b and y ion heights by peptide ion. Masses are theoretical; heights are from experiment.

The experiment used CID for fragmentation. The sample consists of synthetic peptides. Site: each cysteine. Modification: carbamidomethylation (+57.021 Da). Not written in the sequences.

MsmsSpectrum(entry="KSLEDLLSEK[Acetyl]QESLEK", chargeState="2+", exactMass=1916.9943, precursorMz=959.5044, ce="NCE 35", peak_list=[(1119.553,100,"y9"),(1232.637,47,"y10"),(799.456,38,"b7"),(1345.721,38,"y11"),(903.478,31,"y7"),(1032.521,26,"y8"),(1460.748,23,"y12"),(573.288,20,"b5"),(886.488,19,"b8"),(1442.737,18,"b12"),(686.372,16,"b6"),(1015.531,16,"b9"),(476.271,14,"y4"),(1185.636,14,"b10"),(733.373,11,"y6"),(1313.695,11,"b11"),(1789.907,10,"y15"),(605.314,9,"y5"),(1642.853,9,"b14"),(1771.896,9,"b15"),(1589.791,7,"y13"),(1529.769,6,"b13"),(458.261,5,"b4"),(895.457,5,"y15^2"),(1702.875,5,"y14"),(389.239,4,"y3"),(329.218,2,"b3"),(721.872,2,"b12^2"),(765.388,2,"b13^2"),(821.930,2,"b14^2"),(851.941,2,"y14^2"),(276.155,1,"y2"),(730.878,1,"y12^2")])

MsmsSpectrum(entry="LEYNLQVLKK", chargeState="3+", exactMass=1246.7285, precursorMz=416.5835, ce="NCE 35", peak_list=[(503.308,100,"y8^2"),(567.830,19,"y9^2"),(243.134,10,"b2"),(487.360,3,"y4"),(388.292,2,"y3"),(520.240,2,"b4"),(244.184,1,"y4^2"),(615.419,1,"y5")])

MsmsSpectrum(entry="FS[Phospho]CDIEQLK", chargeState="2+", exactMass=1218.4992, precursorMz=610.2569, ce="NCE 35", peak_list=[(517.298,100,"y4"),(630.382,33,"y5"),(905.440,31,"y7"),(745.409,29,"y6"),(388.255,27,"y3"),(590.132,26,"b4"),(260.197,22,"y2"),(315.074,13,"b2"),(453.223,13,"y7^2"),(1073.401,13,"b8"),(703.216,11,"b5"),(960.317,10,"b7"),(1072.438,10,"y8"),(536.723,9,"y8^2"),(832.258,9,"b6"),(475.105,6,"b3"),(315.695,3,"y5^2"),(373.208,2,"y6^2")])

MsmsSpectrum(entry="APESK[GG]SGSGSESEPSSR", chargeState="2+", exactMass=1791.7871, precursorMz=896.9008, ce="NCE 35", peak_list=[(446.236,100,"y4"),(1166.492,74,"y12"),(1347.566,58,"b13"),(1079.460,50,"y11"),(662.310,31,"y6"),(748.335,30,"y14^2"),(935.406,29,"y9"),(861.382,27,"y16^2"),(878.385,20,"y8"),(627.310,19,"b5"),(1022.439,19,"y10"),(714.342,18,"b6"),(1131.491,15,"b11"),(858.395,13,"b8"),(812.856,12,"y15^2"),(1495.662,12,"y14"),(575.278,11,"y5"),(791.353,11,"y7"),(1218.523,9,"b12"),(609.765,8,"b12^2"),(771.363,8,"b7"),(1408.630,8,"y13"),(1002.449,7,"b10"),(704.819,6,"y13^2"),(1624.704,6,"y15"),(915.417,4,"b9"),(298.140,3,"b3"),(349.183,3,"y3"),(385.172,2,"b4"),(1618.683,2,"b16"),(1444.619,1,"b14"),(1531.651,1,"b15")])

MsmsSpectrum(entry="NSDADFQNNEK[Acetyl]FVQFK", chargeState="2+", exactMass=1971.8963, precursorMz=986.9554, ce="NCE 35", peak_list=[(1195.611,100,"y9"),(668.377,87,"y5"),(1323.669,66,"y10"),(422.240,61,"y3"),(521.308,53,"y4"),(838.482,53,"y6"),(1081.568,44,"y8"),(1470.738,41,"y11"),(1551.671,38,"b13"),(967.525,30,"y7"),(1305.534,27,"b11"),(778.300,23,"b7"),(1585.765,23,"y12"),(650.242,20,"b6"),(503.173,18,"b5"),(1452.603,18,"b12"),(1135.429,17,"b10"),(1679.730,16,"b14"),(828.904,15,"y13^2"),(929.934,15,"y15^2"),(294.181,14,"y2"),(892.343,14,"b8"),(913.903,13,"b15^2"),(886.418,12,"y14^2"),(388.146,7,"b4"),(840.368,7,"b14^2"),(1656.802,6,"y13"),(1006.386,5,"b9"),(1826.798,5,"b15"),(317.109,4,"b3"),(726.805,4,"b12^2"),(735.872,4,"y11^2"),(793.386,4,"y12^2"),(776.339,3,"b13^2"),(653.271,2,"b11^2"),(662.338,2,"y10^2"),(598.309,1,"y9^2")])

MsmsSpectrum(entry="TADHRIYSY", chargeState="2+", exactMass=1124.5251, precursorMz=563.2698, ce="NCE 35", peak_list=[(472.733,100,"b8^2"),(477.227,91,"y7^2"),(429.217,75,"b7^2"),(419.714,70,"y6^2"),(694.363,43,"b6"),(838.421,37,"y6"),(857.426,36,"b7"),(269.113,32,"y2"),(701.362,31,"y5"),(953.448,31,"y7"),(581.279,20,"b5"),(512.746,18,"y8^2"),(545.261,17,"y4"),(347.685,14,"b6^2"),(432.177,12,"y3"),(182.081,11,"y1"),(288.119,10,"b3"),(425.178,9,"b4"),(173.092,5,"b2"),(944.458,5,"b8"),(291.143,4,"b5^2"),(1024.485,1,"y8")])

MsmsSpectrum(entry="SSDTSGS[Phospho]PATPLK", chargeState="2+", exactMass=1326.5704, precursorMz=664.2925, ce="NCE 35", peak_list=[(357.250,100,"y3"),(458.297,43,"y4"),(626.387,37,"y6"),(850.407,34,"y8"),(937.439,30,"y9"),(577.260,22,"y11^2"),(971.335,20,"b10"),(391.146,16,"b4"),(620.776,16,"y12^2"),(1038.487,14,"y10"),(870.288,13,"b9"),(519.747,12,"y10^2"),(478.178,10,"b5"),(529.334,10,"y5"),(793.386,9,"y7"),(535.199,8,"b6"),(702.198,7,"b7"),(1153.514,6,"y11"),(1181.472,6,"b12"),(290.098,5,"b3"),(469.223,3,"y9^2"),(799.251,3,"b8"),(260.197,2,"y2"),(313.697,2,"y6^2"),(1068.388,2,"b11"),(397.196,1,"y7^2")])

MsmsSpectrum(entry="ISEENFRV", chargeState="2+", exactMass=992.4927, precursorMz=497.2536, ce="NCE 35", peak_list=[(793.384,100,"y6"),(438.714,60,"b7^2"),(880.416,53,"y7"),(664.341,42,"y5"),(201.123,37,"b2"),(535.299,29,"y4"),(274.187,25,"y2"),(421.256,22,"y3"),(440.712,22,"y7^2"),(459.209,21,"b4"),(397.196,15,"y6^2"),(876.421,8,"b7"),(573.251,5,"b5"),(330.166,4,"b3"),(720.320,4,"b6")])

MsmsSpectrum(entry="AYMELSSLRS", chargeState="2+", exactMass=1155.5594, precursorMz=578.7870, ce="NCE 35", peak_list=[(526.266,100,"b9^2"),(549.299,18,"y5"),(462.267,17,"y4"),(608.275,10,"b5"),(662.383,8,"y6"),(922.466,8,"y8"),(695.307,7,"b6"),(791.426,7,"y7"),(495.191,6,"b4"),(235.108,5,"b2"),(262.151,4,"y2"),(375.235,4,"y3"),(366.148,3,"b3"),(895.423,3,"b8"),(543.268,2,"y9^2"),(782.339,2,"b7")])